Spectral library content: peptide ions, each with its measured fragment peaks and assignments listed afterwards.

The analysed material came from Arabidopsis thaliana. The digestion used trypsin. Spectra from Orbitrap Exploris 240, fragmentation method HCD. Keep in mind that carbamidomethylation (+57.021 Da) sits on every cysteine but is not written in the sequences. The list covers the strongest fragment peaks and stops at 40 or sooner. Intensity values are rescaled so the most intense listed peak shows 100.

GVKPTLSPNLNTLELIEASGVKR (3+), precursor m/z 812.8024
1) 120.081 / 18%
2) 129.103 / 100% [a2]
3) 136.076 / 13%
4) 147.113 / 5%
5) 175.119 / 10% [y1]
6) 185.165 / 7%
7) 212.104 / 4% [PN internal]
8) 216.099 / 4% [NT internal]
9) 226.577 / 4%
10) 235.108 / 9%
11) 249.161 / 6%
12) 263.104 / 6%
13) 309.182 / 8%
14) 320.126 / 11%
15) 386.216 / 6%
16) 399.223 / 5% [PTLS internal]
17) 455.666 / 4%
18) 546.335 / 6% [y5]
19) 596.377 / 4% [b6]
20) 617.375 / 11% [y6]
21) 683.408 / 4% [b7]
22) 701.392 / 5%
23) 746.418 / 22% [y7]
24) 761.106 / 5%
25) 859.502 / 19% [y8]
26) 860.234 / 4%
27) 877.501 / 8% [y16 2+]
28) 910.325 / 29%
29) 921.015 / 5% [y17 2+]
30) 972.586 / 15% [y9]
31) 1057.385 / 11%
32) 1076.611 / 25% [y20 2+]
33) 1101.632 / 14% [y10]
34) 1102.616 / 10%
35) 1144.424 / 16%
36) 1214.717 / 7% [y11]
37) 1314.711 / 6%
38) 1315.733 / 15%
39) 1429.815 / 5% [y13]
40) 1754.000 / 4% [y16]
Match probability: 99%

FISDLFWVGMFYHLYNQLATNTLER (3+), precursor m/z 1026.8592
1) 110.072 / 13% [H immonium]
2) 120.081 / 100% [F immonium]
3) 129.103 / 21%
4) 136.076 / 31% [Y immonium]
5) 147.113 / 13%
6) 159.093 / 24% [W immonium]
7) 175.119 / 32% [y1]
8) 183.150 / 15%
9) 226.579 / 51%
10) 226.610 / 17%
11) 233.165 / 82% [a2]
12) 261.160 / 39% [b2]
13) 295.145 / 10%
14) 301.189 / 11%
15) 306.162 / 10%
16) 316.153 / 29% [ISD internal]
17) 463.221 / 34% [b4]
18) 508.226 / 14%
19) 518.300 / 10% [y4]
20) 526.236 / 16%
21) 555.783 / 13%
22) 720.369 / 12%
23) 733.379 / 11% [y6]
24) 749.347 / 13%
25) 804.428 / 18% [y7]
26) 917.508 / 13% [y8]
27) 1035.998 / 26% [y17 2+]
28) 1045.575 / 12% [y9]
29) 1085.536 / 21% [y18 2+]
30) 1094.524 / 10%
31) 1110.550 / 11%
32) 1159.616 / 15% [y10]
33) 1178.587 / 23% [y19 2+]
34) 1252.115 / 17% [y20 2+]
35) 1322.681 / 28% [y11]
36) 1341.645 / 11%
37) 1409.693 / 15% [y23 2+]
38) 1435.756 / 21% [y12]
39) 1437.737 / 12%
40) 1572.813 / 11% [y13]
Match probability: 90%